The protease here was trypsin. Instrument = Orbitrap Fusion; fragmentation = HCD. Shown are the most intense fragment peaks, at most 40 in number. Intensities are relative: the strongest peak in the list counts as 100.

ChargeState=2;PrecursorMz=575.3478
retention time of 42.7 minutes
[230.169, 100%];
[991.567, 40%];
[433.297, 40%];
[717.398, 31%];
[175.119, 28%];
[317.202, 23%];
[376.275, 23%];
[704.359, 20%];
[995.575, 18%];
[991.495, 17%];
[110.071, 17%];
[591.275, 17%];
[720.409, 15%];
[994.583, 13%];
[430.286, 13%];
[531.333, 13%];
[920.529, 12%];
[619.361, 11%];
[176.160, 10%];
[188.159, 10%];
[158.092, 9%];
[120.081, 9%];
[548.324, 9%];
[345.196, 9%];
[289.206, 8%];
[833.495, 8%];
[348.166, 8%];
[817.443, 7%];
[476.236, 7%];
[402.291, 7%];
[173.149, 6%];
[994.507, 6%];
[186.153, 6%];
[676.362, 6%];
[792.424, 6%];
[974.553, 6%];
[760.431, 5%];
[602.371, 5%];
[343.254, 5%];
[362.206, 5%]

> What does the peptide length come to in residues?
Residue count: 7.

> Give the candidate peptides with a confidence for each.
(+229.16)-SLTADGK(+229.16)
Estimated probability: 0.99

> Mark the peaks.
230.169 [whole tag] | 289.206 [a1] | 317.202 [b1] | 376.275 [y1] | 402.291 [a2] | 430.286 [b2] | 433.297 [y2] | 531.333 [b3] | 548.324 [y3] | 602.371 [b4] | 619.361 [y4] | 717.398 [b5] | 720.409 [y5] | 833.495 [y6]

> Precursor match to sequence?
A theoretical m/z of 575.3476 puts the error at +0.3 ppm.